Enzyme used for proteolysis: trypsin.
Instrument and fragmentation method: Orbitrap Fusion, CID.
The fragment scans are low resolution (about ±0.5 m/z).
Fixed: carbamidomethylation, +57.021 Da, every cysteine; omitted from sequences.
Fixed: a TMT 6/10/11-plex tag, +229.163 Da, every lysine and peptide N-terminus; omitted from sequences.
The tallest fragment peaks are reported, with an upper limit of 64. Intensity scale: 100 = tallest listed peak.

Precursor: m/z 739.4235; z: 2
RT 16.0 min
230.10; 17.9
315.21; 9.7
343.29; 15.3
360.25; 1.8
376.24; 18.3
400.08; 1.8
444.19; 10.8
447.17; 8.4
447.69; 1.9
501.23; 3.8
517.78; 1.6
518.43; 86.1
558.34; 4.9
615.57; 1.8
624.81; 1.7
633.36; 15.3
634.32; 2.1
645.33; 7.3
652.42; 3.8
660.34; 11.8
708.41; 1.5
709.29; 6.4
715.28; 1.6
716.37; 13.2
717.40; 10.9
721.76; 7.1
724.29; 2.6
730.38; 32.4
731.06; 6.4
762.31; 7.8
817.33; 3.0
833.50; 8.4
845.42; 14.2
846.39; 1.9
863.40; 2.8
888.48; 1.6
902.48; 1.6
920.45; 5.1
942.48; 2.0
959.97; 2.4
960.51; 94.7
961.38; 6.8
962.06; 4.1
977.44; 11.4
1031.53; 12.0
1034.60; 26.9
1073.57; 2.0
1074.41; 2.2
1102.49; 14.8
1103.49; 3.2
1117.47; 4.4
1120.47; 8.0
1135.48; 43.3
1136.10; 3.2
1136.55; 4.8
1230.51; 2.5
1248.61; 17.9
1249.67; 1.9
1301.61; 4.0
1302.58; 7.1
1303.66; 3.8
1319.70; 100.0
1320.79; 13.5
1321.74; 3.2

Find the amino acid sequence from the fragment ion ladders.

With a charge of 2+, the precursor at m/z 739.4235 amounts to 1476.832 Da as a neutral molecule.

Series: y; read from: C-terminus; start: water plus a proton (19.018):
y1 376.24: +357.22 = K(+229.16)
y2 447.17: +70.93 = A
y3 518.43: +71.26 = A
y4 633.36: +114.93 = D
y5 762.31: +128.95 = E
y6 833.50: +71.19 = A
y7 920.45: +86.95 = S
y8 977.44: +56.99 = G
y9 1034.60: +57.16 = G
y10 1135.48: +100.88 = T
End of the y ladder to MH+: 342.36 = L/I with the terminal +229.16

Reading from the N-terminal end, the b series starts at a proton (1.007):
b1 343.29: +342.28 = L/I with the terminal +229.16
b2 444.19: +100.90 = T
b ion 558.34: +114.15 = perhaps N, or G + G
b ion 645.33: +86.99 = S
b ion 716.37: +71.04 = A
b ion 845.42: +129.05 = E
b ion 960.51: +115.09 = D
b ion 1031.53: +71.02 = A
b ion 1102.49: +70.96 = A
From: last b ion; to: whole peptide (MH+ - H2O); difference: 357.34 = K(+229.16)

Result: LTGGSAEDAAK, 1476.819 Da (calculated). The steps do not tell L from I, so the letters chosen there are not shown by the ladders.

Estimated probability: 99%
Explained peaks: [(376.24, "y1 +K"), (447.17, "y2 +A"), (518.43, "y3 +A"), (633.36, "y4 +D"), (762.31, "y5 +E"), (833.50, "y6 +A"), (920.45, "y7 +S"), (977.44, "y8 +G"), (1034.60, "y9 +G"), (1135.48, "y10 +T"), (343.29, "b1 +L"), (444.19, "b2 +T"), (558.34, "b4 +GG"), (645.33, "b5 +S"), (716.37, "b6 +A"), (845.42, "b7 +E"), (960.51, "b8 +D"), (1031.53, "b9 +A"), (1102.49, "b10 +A"), (902.48, "y7-H2O"), (1117.47, "y10-H2O"), (942.48, "b8-H2O"), (315.21, "a1"), (730.38, "precursor-H2O(2+)"), (634.32, "y4 isotope"), (846.39, "b7 isotope"), (961.38, "b8 isotope"), (1103.49, "b10 isotope")]